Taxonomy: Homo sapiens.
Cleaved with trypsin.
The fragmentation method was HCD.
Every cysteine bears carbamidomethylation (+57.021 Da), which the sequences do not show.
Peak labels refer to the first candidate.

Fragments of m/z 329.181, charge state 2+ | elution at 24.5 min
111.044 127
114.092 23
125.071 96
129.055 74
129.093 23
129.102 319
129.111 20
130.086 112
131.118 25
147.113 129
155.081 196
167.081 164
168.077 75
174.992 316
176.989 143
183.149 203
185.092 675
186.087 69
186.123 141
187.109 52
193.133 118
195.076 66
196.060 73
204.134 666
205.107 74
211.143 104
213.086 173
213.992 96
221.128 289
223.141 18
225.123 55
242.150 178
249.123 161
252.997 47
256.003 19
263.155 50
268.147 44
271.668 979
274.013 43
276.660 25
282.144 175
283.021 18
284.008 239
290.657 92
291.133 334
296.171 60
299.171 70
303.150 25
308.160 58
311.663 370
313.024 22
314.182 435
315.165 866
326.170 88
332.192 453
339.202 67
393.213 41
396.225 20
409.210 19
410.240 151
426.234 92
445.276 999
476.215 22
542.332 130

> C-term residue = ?
K (lysine).

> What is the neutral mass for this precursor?
Multiplying (m/z − 1.00728) by 2 gives a neutral mass of 656.347 Da.

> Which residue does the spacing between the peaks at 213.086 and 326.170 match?
The two peaks differ by 113.084; this matches leucine or isoleucine (L/I), residue mass 113.084.

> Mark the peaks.
147.113: y1 +K, 204.134: y2 +G, 332.192: y3 +Q, 445.276: y4 +L, 223.141: y4²⁺, 542.332: y5 +P, 271.668: y5²⁺, 213.086: b2 +DP, 326.170: b3 +L, 129.102: y1-H2O, 130.086: y1-NH3, 186.123: y2-H2O, 187.109: y2-NH3, 314.182: y3-H2O, 315.165: y3-NH3, 263.155: y5-NH3²⁺, 195.076: b2-H2O, 308.160: b3-H2O, 185.092: a2, 183.149: PL-CO internal, 186.087: QG internal, 211.143: PL internal, 242.150: LQ internal, 299.171: LQG internal, 339.202: PLQ internal, 396.225: PLQG internal

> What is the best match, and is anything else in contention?
DPLQGK
P(correct): 0.98
Competing matches: -

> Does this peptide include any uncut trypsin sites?
No site was missed.

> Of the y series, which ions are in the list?
y1, y2, y3, y4 and y5.

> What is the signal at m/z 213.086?
m/z 213.086: b2, the first 2 residues (DP), charge 1+.